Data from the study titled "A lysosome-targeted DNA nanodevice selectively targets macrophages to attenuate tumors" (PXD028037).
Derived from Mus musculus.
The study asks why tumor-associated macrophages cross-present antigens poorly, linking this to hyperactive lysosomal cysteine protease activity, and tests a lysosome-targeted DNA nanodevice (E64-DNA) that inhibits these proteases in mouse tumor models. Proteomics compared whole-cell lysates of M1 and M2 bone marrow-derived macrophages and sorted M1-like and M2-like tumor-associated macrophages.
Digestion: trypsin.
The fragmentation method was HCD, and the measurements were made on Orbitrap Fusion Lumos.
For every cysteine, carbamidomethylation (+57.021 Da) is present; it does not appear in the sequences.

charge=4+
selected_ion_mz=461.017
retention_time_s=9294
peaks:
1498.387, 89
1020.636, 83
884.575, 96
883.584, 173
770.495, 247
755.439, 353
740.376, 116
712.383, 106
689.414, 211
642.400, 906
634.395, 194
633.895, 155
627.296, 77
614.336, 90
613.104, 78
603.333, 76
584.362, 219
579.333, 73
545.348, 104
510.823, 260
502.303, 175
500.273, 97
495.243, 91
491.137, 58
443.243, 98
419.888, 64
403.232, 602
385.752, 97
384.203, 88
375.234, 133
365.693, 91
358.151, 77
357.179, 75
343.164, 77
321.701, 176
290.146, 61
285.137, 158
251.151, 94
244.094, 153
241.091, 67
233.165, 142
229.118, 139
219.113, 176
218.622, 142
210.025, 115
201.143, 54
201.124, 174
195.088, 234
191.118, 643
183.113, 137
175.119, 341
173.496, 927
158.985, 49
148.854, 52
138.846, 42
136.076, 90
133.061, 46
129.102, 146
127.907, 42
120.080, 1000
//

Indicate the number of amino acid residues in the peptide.
16 residues long.

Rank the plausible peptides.
AFLDQVFHLKPGLSLR (99%)

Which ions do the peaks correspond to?
120.080 [F immonium]; 175.119 [y1]; 183.113 [internal-LS-H2O]; 191.118 [a2]; 201.124 [internal-LS]; 219.113 [b2]; 244.094 [internal-DQ]; 251.151 [internal-HL]; 285.137 [internal-FH]; 321.701 [y6(2+)]; 343.164 [internal-DQV]; 357.179 [internal-LDQ]; 375.234 [y3]; 385.752 [y7(2+)]; 502.303 [y9-NH3(2+)]; 510.823 [y9(2+)]; 545.348 [y5]; 584.362 [y10(2+)]; 633.895 [y11(2+)]; 634.395 [y11(2+) iso1]; 642.400 [y6]; 689.414 [y12-NH3(2+)]; 755.439 [y13(2+)]; 770.495 [y7]; 883.584 [y8]; 1020.636 [y9]

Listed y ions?
y1, y3, y5, y6, y7, y8, y9, y10, y11 and y13.

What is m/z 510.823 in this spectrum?
For m/z 510.823, the assignment is y9(2+): the last 9 residues (HLKPGLSLR), charge 2+.

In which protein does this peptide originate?
Guanine nucleotide exchange factor C9orf72 homolog (C9orf72, Q6DFW0), residues 379 to 394.